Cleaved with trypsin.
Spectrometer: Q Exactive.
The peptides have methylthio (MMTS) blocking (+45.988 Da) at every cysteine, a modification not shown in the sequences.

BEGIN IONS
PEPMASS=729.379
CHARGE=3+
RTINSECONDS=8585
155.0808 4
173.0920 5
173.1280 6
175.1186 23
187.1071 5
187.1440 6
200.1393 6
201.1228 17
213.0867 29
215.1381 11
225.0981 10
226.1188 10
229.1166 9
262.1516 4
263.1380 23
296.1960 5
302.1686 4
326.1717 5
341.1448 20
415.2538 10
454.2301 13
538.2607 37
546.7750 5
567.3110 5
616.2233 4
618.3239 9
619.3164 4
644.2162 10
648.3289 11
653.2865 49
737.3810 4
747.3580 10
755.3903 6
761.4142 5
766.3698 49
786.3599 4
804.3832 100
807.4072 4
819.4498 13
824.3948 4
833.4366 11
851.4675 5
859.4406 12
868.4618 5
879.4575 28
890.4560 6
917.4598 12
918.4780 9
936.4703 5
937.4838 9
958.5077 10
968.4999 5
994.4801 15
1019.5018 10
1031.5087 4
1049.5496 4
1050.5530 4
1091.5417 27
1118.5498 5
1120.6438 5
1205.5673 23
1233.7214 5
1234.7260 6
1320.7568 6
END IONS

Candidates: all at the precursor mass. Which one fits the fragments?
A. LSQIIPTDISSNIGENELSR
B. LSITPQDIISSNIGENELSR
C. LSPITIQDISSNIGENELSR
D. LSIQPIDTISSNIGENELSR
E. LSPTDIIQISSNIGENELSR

Answer B: LSITPQDIISSNIGENELSR.

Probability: 0.99
Peaks accounted for: 173.1280 = a2 | 175.1186 = y1 | 201.1228 = b2 | 262.1516 = y2 | 296.1960 = b3-18 | 302.1686 = int. SIT | 341.1448 = int. PQD | 415.2538 = b4 | 454.2301 = int. PQDI | 567.3110 = int. PQDII | 618.3239 = y5 | 737.3810 = b7-18 | 747.3580 = y6 | 755.3903 = b7 | 786.3599 = y7-18 | 804.3832 = y7 | 851.4675 = b8-17 | 868.4618 = b8 | 917.4598 = y8 | 1031.5087 = y9 | 1118.5498 = y10 | 1205.5673 = y11